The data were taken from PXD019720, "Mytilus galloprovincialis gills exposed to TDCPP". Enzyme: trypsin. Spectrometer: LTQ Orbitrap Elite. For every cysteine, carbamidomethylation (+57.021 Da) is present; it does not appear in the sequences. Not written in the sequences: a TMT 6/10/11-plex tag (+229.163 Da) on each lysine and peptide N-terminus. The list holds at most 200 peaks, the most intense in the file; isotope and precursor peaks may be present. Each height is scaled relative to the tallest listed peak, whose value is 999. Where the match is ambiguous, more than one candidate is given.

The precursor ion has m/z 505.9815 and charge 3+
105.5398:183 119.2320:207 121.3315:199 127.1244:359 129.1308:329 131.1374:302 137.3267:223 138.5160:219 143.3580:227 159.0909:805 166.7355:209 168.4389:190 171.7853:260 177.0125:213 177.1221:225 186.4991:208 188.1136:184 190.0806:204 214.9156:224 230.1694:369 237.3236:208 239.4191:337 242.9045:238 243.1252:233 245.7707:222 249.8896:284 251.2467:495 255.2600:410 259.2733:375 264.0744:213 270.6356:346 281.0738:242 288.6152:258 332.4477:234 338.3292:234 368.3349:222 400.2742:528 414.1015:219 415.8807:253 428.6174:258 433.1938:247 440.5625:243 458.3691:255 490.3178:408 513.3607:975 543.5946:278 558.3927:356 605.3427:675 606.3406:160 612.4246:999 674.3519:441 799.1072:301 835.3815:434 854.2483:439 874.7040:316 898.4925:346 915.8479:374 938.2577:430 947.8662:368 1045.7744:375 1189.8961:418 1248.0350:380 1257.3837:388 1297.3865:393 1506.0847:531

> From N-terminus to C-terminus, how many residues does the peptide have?
A total of 9 residues.

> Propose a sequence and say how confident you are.
  GLIVLWDNK: firm

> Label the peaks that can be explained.
y2 +NK at 490.32 | y3 +D at 605.34 | b2 +GL at 400.27 | b3 +I at 513.36 | b4 +V at 612.42 | W immonium at 159.09 | intact tag at 230.17 | tag reporter at 127.12 | tag reporter at 129.13 | tag reporter at 131.14 | y3 isotope at 606.34

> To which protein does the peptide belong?
Lethal(2) giant larvae protein (MGAL_10B029402, A0A8B6C278), residues 98 to 106.